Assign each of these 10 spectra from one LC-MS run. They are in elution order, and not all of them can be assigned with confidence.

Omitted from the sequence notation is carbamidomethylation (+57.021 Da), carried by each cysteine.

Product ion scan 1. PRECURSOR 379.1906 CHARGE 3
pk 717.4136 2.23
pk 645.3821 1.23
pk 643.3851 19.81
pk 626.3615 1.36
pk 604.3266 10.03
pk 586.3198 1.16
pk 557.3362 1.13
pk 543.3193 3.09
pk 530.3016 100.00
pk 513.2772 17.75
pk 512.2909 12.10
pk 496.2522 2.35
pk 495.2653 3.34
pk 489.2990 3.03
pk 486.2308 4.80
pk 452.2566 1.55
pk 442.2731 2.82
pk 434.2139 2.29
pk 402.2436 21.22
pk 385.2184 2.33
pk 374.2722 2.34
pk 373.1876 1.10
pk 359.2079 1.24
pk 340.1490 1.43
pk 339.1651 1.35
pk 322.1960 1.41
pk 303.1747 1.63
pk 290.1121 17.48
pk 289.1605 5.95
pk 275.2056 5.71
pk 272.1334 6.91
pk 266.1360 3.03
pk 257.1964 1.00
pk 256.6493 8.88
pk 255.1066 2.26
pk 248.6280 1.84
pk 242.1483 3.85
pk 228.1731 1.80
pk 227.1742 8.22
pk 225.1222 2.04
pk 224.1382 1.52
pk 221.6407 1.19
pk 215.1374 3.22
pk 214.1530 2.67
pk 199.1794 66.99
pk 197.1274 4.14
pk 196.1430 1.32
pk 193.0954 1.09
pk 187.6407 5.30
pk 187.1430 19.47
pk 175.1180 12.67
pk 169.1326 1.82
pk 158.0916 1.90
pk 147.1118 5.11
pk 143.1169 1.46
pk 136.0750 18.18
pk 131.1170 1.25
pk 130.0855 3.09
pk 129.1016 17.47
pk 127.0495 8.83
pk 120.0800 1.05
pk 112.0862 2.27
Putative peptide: N(-17.03)GYTLDDVKK 0.70; or something else 0.30
Explained peaks:
127.05 → a2+
129.10 → y1-H2O+
130.09 → y1-NH3+
136.08 → imm(Y)
147.11 → y1+
187.64 → y3++
257.20 → y2-H2O+
275.21 → y2+
290.11 → a3+
359.21 → y6++
373.19 → parent-H2O+++
374.27 → y3+
489.30 → y4+
586.32 → y5-H2O+
604.33 → y5+
717.41 → y6+

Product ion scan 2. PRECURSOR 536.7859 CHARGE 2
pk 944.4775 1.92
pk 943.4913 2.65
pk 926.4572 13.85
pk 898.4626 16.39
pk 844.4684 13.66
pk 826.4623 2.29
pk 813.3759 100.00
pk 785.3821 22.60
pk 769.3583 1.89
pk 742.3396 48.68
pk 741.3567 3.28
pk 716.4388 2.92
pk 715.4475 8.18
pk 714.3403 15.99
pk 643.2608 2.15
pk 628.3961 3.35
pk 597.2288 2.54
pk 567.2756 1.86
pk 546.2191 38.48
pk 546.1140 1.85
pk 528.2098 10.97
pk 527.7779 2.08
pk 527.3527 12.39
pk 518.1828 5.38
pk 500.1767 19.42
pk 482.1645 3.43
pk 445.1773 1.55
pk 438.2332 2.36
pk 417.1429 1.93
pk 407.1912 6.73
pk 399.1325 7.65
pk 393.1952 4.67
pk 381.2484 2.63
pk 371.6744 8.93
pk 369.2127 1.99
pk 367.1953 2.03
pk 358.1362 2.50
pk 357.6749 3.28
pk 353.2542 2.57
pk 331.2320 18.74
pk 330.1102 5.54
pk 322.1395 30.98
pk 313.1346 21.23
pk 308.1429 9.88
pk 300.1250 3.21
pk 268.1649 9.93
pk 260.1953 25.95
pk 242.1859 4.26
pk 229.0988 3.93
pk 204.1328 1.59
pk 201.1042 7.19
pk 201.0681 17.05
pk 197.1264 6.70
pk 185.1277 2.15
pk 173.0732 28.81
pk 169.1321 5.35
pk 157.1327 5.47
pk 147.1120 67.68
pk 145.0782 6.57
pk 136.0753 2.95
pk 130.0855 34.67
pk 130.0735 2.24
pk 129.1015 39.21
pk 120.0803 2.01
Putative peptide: none found

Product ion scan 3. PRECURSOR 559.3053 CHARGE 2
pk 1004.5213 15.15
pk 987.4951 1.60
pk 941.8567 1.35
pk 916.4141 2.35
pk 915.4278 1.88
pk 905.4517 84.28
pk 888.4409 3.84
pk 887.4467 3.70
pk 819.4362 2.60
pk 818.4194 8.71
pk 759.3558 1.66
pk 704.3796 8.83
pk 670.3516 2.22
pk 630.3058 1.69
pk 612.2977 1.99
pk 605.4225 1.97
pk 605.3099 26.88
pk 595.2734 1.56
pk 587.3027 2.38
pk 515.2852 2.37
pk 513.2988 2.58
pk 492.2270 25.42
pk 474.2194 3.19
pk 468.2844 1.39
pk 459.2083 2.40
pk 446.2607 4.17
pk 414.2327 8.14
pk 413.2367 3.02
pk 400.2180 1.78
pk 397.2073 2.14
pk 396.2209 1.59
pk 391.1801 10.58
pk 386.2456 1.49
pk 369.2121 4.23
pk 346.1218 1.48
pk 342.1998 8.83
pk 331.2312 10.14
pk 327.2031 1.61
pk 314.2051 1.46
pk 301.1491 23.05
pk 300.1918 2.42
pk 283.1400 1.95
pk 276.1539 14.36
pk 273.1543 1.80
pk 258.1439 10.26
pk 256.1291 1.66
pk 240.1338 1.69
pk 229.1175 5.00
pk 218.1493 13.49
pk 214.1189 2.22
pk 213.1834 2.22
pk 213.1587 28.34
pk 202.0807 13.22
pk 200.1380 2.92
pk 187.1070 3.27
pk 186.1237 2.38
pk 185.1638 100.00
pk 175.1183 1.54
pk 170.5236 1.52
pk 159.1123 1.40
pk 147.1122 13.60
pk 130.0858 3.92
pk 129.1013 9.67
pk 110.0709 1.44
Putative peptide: IVSNVLTDEK 0.99
Formula: C48H84N12O18
Explained peaks:
129.10 → y1-H2O+
130.09 → y1-NH3+
147.11 → y1+
159.11 → VS-CO internal
185.16 → a2+
186.12 → NV-CO internal
187.11 → VS internal
202.08 → SN internal
213.16 → b2+
214.12 → NV internal
258.14 → y2-H2O+
276.15 → y2+
283.14 → VSN-H2O internal
300.19 → b3+
301.15 → VSN internal
314.21 → VLT internal
327.20 → NVL internal
346.12 → TDE internal
391.18 → y3+
396.22 → b4-H2O+
397.21 → b4-NH3+
400.22 → VSNV internal
414.23 → b4+
459.21 → LTDE internal
474.22 → y4-H2O+
492.23 → y4+
513.30 → b5+
587.30 → y5-H2O+
605.31 → y5+
704.38 → y6+
818.42 → y7+
887.45 → y8-H2O+
905.45 → y8+
987.50 → y9-NH3+
1004.52 → y9+

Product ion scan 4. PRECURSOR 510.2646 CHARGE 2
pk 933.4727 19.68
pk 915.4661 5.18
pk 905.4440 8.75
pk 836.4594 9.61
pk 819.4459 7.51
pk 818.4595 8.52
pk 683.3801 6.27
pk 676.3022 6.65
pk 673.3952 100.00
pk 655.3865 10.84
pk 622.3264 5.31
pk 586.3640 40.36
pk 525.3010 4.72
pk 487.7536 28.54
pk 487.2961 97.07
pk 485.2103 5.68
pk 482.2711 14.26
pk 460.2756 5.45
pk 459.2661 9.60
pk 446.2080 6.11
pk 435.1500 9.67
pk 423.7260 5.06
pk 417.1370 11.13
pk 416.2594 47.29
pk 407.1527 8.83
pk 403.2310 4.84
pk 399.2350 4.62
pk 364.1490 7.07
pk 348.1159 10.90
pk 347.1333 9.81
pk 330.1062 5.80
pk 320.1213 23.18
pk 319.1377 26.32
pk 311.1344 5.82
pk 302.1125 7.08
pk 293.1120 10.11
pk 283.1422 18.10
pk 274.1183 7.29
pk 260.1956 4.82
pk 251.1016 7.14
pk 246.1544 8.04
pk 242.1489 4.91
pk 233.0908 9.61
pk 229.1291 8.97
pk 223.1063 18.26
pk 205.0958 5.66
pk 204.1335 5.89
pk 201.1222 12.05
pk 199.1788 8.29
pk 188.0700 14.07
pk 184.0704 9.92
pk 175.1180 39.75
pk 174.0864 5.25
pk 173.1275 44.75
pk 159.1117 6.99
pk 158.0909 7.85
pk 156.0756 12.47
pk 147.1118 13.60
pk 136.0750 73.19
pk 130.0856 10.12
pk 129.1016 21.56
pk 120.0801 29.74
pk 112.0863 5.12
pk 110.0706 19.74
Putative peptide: NS(-18.01)YSVAGLAR 0.85; or something else 0.15
Formula: C44H70N14O14
Explained peaks:
112.09 → imm(R-NH3)
136.08 → imm(Y)
156.08 → a2+
158.09 → y1-NH3+
175.12 → y1+
184.07 → b2+
205.10 → S(-18.01)Y-CO internal
223.11 → YS-CO internal
229.13 → y2-NH3+
233.09 → S(-18.01)Y internal
242.15 → AGL internal
246.15 → y2+
251.10 → YS internal
302.11 → S(-18.01)YS-H2O internal
319.14 → a3+
320.12 → S(-18.01)YS internal
330.11 → b3-NH3+
347.13 → b3+
399.24 → y4-NH3+
416.26 → y4+
417.14 → b4-NH3+
487.30 → y5+
586.36 → y6+
655.39 → y7-H2O+
673.40 → y7+
836.46 → y8+

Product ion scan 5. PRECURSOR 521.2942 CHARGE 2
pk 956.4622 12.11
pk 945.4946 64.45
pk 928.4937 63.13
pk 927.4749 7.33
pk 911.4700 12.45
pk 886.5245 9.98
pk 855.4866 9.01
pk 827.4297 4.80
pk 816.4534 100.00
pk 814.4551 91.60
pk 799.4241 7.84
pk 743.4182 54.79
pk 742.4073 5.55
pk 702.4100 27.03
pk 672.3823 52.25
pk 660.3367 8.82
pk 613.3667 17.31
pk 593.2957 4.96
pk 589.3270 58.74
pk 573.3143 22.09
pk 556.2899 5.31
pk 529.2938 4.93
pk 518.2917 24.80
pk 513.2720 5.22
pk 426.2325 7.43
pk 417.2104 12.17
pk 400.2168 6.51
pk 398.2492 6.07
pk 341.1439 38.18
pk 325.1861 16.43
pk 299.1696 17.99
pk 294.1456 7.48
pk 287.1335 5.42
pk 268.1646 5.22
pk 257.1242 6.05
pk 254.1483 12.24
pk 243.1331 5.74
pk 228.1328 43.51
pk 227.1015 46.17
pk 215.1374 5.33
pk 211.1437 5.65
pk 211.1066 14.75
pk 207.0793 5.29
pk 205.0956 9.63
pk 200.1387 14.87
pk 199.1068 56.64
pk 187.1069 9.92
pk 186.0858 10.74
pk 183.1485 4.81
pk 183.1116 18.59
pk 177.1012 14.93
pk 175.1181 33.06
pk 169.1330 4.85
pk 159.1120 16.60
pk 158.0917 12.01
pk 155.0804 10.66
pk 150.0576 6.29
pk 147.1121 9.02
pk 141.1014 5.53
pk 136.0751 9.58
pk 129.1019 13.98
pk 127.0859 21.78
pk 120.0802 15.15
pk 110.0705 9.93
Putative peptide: INAAVRPLGM 0.99
Formula: C45H80N14O12S
Explained peaks:
150.06 → y1+
200.14 → a2+
207.08 → y2+
211.11 → b2-NH3+
228.13 → b2+
257.12 → NAA internal
268.16 → PLG internal
299.17 → b3+
398.25 → AAVR internal
417.21 → y4+
556.29 → y5-NH3+
573.31 → y5+
672.38 → y6+
743.42 → y7+
814.46 → y8+
911.47 → y9-NH3+
928.49 → y9+

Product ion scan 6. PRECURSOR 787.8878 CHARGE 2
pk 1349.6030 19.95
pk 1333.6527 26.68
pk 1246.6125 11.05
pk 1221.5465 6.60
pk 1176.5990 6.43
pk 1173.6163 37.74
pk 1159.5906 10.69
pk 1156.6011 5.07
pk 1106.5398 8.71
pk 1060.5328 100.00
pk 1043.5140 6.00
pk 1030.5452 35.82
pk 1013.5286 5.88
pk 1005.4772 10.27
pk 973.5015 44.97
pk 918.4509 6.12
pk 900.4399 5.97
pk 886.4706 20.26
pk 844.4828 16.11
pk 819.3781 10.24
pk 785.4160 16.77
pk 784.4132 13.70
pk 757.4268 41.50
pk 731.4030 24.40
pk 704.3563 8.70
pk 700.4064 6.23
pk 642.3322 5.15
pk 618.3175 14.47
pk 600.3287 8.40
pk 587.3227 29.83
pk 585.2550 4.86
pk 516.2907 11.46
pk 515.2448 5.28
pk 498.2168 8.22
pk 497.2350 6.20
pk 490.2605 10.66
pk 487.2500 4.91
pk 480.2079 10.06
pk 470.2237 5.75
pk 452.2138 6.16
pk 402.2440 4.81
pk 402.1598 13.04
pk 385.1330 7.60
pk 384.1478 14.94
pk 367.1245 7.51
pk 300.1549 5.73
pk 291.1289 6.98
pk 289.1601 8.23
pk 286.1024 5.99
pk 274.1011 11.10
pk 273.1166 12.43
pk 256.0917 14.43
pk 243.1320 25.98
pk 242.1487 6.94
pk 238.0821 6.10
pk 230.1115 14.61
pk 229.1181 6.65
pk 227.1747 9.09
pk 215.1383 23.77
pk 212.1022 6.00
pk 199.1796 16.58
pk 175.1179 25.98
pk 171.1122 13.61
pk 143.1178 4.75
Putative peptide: N(+0.98)GTQLSSEGIANLNR 0.95
Formula: C63H107N21O26
Explained peaks:
143.12 → GI-CO internal
171.11 → GI internal
175.12 → y1+
212.10 → TQ-H2O internal
230.11 → TQ internal
242.15 → QL internal
256.09 → b3-H2O+
274.10 → b3+
289.16 → y2+
300.15 → EGI internal
384.15 → b4-H2O+
385.13 → b4-NH3+
402.16 → b4+
402.24 → y3+
487.25 → y9++
497.24 → b5-H2O+
498.22 → b5-NH3+
515.24 → b5+
516.29 → y4+
587.32 → y5+
642.33 → y12-H2O++
700.41 → y6+
757.43 → y7+
886.47 → y8+
973.50 → y9+
1043.51 → y10-NH3+
1060.53 → y10+
1173.62 → y11+

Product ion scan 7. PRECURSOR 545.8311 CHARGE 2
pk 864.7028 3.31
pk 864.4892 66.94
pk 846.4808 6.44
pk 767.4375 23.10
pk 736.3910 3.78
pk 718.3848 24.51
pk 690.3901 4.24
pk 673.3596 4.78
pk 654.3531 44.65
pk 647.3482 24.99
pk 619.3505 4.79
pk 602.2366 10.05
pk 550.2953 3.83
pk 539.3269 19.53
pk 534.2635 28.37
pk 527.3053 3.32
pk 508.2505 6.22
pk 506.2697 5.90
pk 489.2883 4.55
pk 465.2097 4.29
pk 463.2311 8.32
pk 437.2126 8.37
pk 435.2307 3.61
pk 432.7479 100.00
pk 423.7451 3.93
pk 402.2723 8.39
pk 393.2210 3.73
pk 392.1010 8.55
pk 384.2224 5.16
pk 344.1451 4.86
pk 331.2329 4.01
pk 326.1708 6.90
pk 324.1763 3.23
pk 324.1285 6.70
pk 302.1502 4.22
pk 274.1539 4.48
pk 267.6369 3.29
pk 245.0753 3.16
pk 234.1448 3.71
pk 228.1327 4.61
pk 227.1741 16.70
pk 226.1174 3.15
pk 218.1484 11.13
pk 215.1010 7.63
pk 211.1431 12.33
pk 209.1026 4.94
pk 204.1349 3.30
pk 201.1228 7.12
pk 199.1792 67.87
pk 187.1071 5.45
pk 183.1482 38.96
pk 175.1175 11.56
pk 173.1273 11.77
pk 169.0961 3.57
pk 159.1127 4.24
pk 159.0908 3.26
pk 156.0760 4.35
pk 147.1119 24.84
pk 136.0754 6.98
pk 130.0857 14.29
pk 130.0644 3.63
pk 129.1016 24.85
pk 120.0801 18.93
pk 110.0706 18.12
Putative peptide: ILPIDHALAK 0.99
Formula: C51H87N13O13
Explained peaks:
110.07 → imm(H)
129.10 → y1-H2O+
130.09 → y1-NH3+
147.11 → y1+
183.15 → LP-CO internal
199.18 → a2+
201.12 → y2-NH3+
209.10 → HA internal
211.14 → LP internal
218.15 → y2+
227.17 → b2+
324.13 → DHA internal
326.17 → PID internal
331.23 → y3+
384.22 → y7++
393.22 → HALA internal
402.27 → y4+
423.75 → y8-H2O++
432.75 → y8++
437.21 → IDHA internal
489.29 → y9++
534.26 → PIDHA internal
539.33 → y5+
647.35 → PIDHAL internal
654.35 → y6+
767.44 → y7+
846.48 → y8-H2O+
864.49 → y8+

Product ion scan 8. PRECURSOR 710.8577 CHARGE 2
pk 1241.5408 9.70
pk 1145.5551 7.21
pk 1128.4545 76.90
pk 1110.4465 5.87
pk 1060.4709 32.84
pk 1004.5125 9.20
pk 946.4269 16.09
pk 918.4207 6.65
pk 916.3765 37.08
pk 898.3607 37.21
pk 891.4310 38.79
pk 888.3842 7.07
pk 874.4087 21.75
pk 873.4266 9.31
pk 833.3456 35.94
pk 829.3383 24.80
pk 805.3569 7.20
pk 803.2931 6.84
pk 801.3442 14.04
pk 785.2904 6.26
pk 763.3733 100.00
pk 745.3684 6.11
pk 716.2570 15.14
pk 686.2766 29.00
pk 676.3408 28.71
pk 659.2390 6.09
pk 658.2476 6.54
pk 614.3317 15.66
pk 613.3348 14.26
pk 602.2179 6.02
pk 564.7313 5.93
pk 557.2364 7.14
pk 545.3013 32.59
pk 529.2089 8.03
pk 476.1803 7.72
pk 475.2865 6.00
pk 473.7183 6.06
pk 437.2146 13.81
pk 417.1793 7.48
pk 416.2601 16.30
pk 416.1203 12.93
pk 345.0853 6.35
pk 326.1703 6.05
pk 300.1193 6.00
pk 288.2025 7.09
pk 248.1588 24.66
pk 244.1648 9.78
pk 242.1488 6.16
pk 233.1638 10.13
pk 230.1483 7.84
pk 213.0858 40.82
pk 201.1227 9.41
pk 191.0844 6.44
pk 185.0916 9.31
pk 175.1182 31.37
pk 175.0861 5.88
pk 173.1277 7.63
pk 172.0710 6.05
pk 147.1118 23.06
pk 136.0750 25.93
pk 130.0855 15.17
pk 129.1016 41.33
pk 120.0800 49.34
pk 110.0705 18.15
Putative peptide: M(+15.99)E(-18.01)NAIEFINITK 0.50; or M(+15.99)ENAIE(-18.01)FINITK 0.35; or something else 0.15
Explained peaks, assuming the first:
120.08 → imm(F)
129.10 → y1-H2O+
130.09 → y1-NH3+
147.11 → y1+
230.15 → y2-H2O+
248.16 → y2+
475.29 → y4+
557.24 → b5+
686.28 → b6+
833.35 → b7+
946.43 → b8+
1060.47 → b9+

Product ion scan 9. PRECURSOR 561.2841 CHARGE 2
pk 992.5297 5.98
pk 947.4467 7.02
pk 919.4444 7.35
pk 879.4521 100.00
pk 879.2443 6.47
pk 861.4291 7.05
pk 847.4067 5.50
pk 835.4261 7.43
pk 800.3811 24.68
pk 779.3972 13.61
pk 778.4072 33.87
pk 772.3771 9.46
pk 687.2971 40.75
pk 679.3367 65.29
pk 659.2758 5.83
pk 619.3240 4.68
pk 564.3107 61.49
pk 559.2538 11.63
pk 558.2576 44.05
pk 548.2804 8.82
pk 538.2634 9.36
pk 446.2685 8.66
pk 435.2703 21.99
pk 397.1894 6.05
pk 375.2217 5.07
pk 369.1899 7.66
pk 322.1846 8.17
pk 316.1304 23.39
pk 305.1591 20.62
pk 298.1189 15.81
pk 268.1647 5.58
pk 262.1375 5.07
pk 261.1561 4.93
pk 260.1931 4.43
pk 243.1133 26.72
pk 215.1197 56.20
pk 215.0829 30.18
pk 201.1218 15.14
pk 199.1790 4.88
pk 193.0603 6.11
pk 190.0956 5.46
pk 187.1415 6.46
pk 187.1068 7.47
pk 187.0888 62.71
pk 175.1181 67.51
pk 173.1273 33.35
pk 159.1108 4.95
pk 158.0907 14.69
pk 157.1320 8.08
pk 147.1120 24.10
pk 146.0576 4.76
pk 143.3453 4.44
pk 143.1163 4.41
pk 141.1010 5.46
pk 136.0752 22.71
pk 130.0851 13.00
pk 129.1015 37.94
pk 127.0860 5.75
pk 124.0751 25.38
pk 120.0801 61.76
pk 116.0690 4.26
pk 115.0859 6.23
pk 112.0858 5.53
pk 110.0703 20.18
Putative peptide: no confident match

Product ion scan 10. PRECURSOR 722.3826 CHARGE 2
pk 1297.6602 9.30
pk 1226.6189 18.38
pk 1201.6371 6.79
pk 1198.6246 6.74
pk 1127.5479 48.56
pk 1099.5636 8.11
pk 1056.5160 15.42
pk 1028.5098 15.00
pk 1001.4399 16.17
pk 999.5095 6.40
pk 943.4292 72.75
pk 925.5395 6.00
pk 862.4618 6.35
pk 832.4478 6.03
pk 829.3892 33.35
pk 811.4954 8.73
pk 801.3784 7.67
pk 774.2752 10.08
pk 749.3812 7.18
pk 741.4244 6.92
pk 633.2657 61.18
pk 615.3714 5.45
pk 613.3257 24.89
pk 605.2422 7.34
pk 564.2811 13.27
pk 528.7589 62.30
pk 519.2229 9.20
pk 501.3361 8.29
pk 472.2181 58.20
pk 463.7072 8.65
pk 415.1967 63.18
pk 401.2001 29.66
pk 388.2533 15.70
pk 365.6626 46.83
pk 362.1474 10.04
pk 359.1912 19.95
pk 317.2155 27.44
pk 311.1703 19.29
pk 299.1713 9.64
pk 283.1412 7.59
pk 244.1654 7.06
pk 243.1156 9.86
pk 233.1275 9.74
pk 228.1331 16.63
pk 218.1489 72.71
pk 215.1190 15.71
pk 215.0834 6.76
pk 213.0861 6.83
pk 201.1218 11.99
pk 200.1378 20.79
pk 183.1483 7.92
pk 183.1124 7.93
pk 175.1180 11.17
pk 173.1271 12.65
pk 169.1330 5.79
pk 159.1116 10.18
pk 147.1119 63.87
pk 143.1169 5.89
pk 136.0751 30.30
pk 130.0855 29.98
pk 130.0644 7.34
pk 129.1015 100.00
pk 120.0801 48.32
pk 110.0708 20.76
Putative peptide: M(+15.99)LFE(-18.01)NPVNLAVAK 0.55; or something else 0.45
Explained peaks:
120.08 → imm(F)
129.10 → y1-H2O+
130.09 → y1-NH3+
147.11 → y1+
200.14 → y2-H2O+
201.12 → y2-NH3+
218.15 → y2+
228.13 → NL internal
233.13 → a2+
243.12 → b2-H2O+
299.17 → NLA internal
311.17 → NPV internal
317.22 → y3+
388.25 → y4+
501.34 → y5+
519.22 → b4+
615.37 → y6+
633.27 → b5+
811.50 → y8+
829.39 → b7+
925.54 → y9+
943.43 → b8+
1028.51 → a9+
1056.52 → b9+
1127.55 → b10+
1198.62 → a11+
1226.62 → b11+
1297.66 → b12+

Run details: The digesting enzyme was trypsin. For these measurements the instrument was Orbitrap Exploris 480 and fragmentation was done by HCD.